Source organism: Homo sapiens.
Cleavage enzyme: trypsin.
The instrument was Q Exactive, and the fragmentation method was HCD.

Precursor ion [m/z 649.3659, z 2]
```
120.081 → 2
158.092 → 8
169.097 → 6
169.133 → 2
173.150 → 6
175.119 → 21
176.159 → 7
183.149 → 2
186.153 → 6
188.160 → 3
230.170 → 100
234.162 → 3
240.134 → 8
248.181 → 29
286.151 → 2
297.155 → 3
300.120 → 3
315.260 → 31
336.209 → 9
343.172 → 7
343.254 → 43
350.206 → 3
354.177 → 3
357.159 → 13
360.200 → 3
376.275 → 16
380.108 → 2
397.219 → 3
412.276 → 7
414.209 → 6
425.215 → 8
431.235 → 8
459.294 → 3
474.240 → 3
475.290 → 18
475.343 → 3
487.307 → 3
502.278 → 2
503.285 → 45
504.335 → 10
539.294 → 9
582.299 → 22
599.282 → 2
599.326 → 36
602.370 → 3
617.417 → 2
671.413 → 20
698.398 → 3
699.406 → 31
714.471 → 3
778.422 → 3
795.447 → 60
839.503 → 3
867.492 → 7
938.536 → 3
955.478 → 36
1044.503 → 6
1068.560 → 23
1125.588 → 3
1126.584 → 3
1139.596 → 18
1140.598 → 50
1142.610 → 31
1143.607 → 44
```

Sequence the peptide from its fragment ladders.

The precursor at m/z 649.3659 with charge 2+ has a neutral mass of 1296.717 Da.

y-ion series, C-terminus onward, starting at 19.018 (water plus a proton):
y1 175.119: +156.101 = R
y 360.200: +185.081 = a gap that may be A + N, or G + Q (this step gives no order)
y 431.235: +71.035 = A
y 502.278: +71.043 = A
y 599.326: +97.048 = P
y 698.398: +99.072 = V
y 795.447: +97.049 = P
y 955.478: +160.031 = C(+57.02)
The last y ion falls 342.25 short of MH+, which corresponds to L/I with the terminal +229.16

b fragments, read from the N-terminus, starting with one proton (1.007):
b1 343.254: +342.247 = L/I with the terminal +229.16
b2 503.285: +160.031 = C(+57.02)
b4 699.406: +196.121 = a gap that may be P + V (this step gives no order)
b6 867.492: +168.086 = a gap that may be A + P (this step gives no order)
b7 938.536: +71.044 = A

Reading, N- to C-terminus: [TMT6plex]-LC[Carbamidomethyl]PVPAA<185.081>R (unresolved stretches are given as masses). L stands for leucine or isoleucine, which have the same mass.

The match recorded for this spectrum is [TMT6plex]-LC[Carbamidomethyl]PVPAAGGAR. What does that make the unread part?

185.081 = GGA (calculated 185.080)
Its calculated mass is 1296.718 Da, and the precursor gives 1296.717.

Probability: 99%
Peak assignments: {"whole tag": 230.170, "y9": 795.447, "b2": 503.285, "b1": 343.254, "y7": 599.326, "y10": 955.478, "a1": 315.260, "b4": 699.406, "y7-NH3": 582.299, "y1": 175.119, "a4": 671.413, "a2": 475.290, "int(C[Carbamidomethyl]PV)": 357.159, "int(PAA)": 240.134, "int(PAAGGA)": 425.215, "y1-NH3": 158.092, "y5": 431.235, "b6": 867.492, "y4-NH3": 343.172, "y5-NH3": 414.209, "int(PA)": 169.097, "b7": 938.536, "y4": 360.200, "int(PAAG)": 297.155, "y8": 698.398, "a6": 839.503, "y9-NH3": 778.422, "int(PAAGG)": 354.177, "y6": 502.278, "y3-NH3": 286.151}